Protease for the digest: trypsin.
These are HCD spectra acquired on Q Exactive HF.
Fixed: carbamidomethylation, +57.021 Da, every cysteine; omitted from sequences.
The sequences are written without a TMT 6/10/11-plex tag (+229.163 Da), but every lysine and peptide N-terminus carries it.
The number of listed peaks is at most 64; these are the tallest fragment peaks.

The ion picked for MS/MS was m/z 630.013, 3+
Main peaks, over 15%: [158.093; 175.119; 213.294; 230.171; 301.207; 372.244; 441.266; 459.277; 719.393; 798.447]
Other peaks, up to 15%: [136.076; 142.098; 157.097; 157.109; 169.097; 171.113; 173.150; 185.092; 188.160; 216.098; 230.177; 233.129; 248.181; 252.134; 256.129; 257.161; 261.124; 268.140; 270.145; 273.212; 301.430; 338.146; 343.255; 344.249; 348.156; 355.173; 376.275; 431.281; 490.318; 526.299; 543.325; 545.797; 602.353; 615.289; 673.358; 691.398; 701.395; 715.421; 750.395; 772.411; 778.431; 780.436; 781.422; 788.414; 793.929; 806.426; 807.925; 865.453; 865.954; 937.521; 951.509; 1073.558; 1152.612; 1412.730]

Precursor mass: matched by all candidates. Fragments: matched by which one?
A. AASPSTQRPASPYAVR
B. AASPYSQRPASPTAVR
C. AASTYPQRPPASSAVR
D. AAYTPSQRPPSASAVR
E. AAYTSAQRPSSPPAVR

Choice B (AASPYSQRPASPTAVR).

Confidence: confident
Peak labels: {"imm(Y)": 136.076, "internal SP-28": 157.097, "y(1)-18": 157.109, "y(1)-17": 158.093, "internal PA": 169.097, "internal AV": 171.113, "y(1)": 175.119, "internal SP": 185.092, "internal SQ": 216.098, "intact tag": 230.171, "internal PY-28": 233.129, "internal PTA-18": 252.134, "internal ASP": 256.129, "y(2)-17": 257.161, "internal PY": 261.124, "internal PTA": 270.145, "a(1)": 273.212, "b(1)": 301.207, "a(2)": 344.249, "internal SPY": 348.156, "b(2)": 372.244, "a(3)": 431.281, "b(3)-18": 441.266, "b(3)": 459.277, "y(5)-17": 526.299, "y(5)": 543.325, "b(8)(2+)": 545.797, "b(11)(2+)": 673.358, "a(5)": 691.398, "y(7)": 701.395, "b(5)": 719.393, "b(13)(2+)": 772.411, "a(6)": 778.431, "y(8)-18": 780.436, "y(8)-17": 781.422, "b(6)-18": 788.414, "y(8)": 798.447, "b(6)": 806.426, "b(14)(2+)": 807.925, "y(9)-17": 937.521, "b(8)-17": 1073.558, "y(11)-17": 1152.612, "y(13)-17": 1412.730}